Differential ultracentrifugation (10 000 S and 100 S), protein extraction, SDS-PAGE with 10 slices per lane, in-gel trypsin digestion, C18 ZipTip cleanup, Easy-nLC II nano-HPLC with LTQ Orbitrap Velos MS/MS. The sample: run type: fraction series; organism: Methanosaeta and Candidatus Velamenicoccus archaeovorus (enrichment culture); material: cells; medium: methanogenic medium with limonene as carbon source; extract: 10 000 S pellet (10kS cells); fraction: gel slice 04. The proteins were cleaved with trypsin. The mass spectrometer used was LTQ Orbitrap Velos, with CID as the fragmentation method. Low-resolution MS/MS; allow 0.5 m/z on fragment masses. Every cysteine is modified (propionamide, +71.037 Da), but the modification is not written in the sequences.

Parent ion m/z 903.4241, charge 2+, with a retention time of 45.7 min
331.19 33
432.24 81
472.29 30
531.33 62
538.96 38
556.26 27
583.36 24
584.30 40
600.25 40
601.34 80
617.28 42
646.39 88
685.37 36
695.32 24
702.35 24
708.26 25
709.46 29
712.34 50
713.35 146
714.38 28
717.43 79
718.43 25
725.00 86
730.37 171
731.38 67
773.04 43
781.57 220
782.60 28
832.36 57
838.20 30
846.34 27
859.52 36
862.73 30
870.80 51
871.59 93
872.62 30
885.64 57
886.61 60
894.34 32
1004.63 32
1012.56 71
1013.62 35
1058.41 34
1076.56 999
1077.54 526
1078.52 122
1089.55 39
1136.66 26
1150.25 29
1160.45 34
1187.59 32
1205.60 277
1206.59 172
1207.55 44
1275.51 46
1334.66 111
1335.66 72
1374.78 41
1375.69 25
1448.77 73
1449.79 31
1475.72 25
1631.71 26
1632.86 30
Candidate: MLLNEEPM(ox)DADVTGVR
P(correct): 0.99
Calculated monoisotopic mass: 1804.8335 Da
Error: +0.1 ppm
Explained intensity: 77%
Cleavages seen: 12 of 15
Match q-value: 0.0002
Observed mass: 1804.834 Da
Order not shown by the fragments: M1-L2, P7-M8, G14-V15
Annotated peaks:
331.19 33 y3
432.24 81 y4
472.29 30 b4
531.33 62 y5
538.96 38 y10++
556.26 27 unassigned
583.36 24 b5-H2O
584.30 40 b5-NH3
600.25 40 unassigned
601.34 80 b5
617.28 42 unassigned
646.39 88 y6
685.37 36 unassigned
695.32 24 unassigned
702.35 24 a6
708.26 25 unassigned
709.46 29 unassigned
712.34 50 b6-H2O
713.35 146 b6-NH3
714.38 28 b6-NH3 isotope
717.43 79 y7
718.43 25 y7 isotope
725.00 86 y13++
730.37 171 b6
731.38 67 b6 isotope
773.04 43 unassigned
781.57 220 y14++
782.60 28 unassigned
832.36 57 y8
838.20 30 unassigned
846.34 27 unassigned
859.52 36 unassigned
862.73 30 unassigned
870.80 51 unassigned
871.59 93 unassigned
872.62 30 unassigned
885.64 57 unassigned
886.61 60 unassigned
894.34 32 unassigned
1004.63 32 unassigned
1012.56 71 unassigned
1013.62 35 unassigned
1058.41 34 unassigned
1076.56 999 y10
1077.54 526 y10 isotope
1078.52 122 unassigned
1089.55 39 b9
1136.66 26 unassigned
1150.25 29 unassigned
1160.45 34 b10
1187.59 32 y11-H2O
1205.60 277 y11
1206.59 172 y11 isotope
1207.55 44 unassigned
1275.51 46 b11
1334.66 111 y12
1335.66 72 y12 isotope
1374.78 41 unassigned
1375.69 25 unassigned
1448.77 73 y13
1449.79 31 y13 isotope
1475.72 25 b13
1631.71 26 b15
1632.86 30 b15 isotope